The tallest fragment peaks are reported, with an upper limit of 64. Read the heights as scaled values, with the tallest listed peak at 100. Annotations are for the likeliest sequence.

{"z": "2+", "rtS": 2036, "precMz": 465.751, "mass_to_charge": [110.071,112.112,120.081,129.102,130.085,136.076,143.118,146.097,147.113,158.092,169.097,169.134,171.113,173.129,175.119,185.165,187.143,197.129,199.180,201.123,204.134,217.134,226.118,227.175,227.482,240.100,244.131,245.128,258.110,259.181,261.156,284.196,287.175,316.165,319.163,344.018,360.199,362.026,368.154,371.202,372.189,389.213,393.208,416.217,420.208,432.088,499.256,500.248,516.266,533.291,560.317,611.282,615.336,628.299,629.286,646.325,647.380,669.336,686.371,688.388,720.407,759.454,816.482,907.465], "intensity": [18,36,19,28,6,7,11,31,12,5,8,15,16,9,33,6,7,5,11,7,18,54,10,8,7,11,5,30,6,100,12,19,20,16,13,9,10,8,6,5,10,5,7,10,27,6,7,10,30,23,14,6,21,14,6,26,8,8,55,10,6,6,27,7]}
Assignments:
ion	m/z
y1 +K	147.113
y4 +QRE	560.317
b2 +QE	258.110
b4 +LQ	499.256
y1-H2O	129.102
y1-NH3	130.085
y6-NH3 2+	393.208
b2-H2O	240.100
Sequence: QELQREK
Confidence in the match: 0.65
Could also be: EQLRQEK (0.10); something else (0.25)

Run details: Sample from Bos taurus. The sample: strain: Holstein; material: rumen epithelium. Enzyme: trypsin. Instrument: Q Exactive HF; fragmentation: HCD.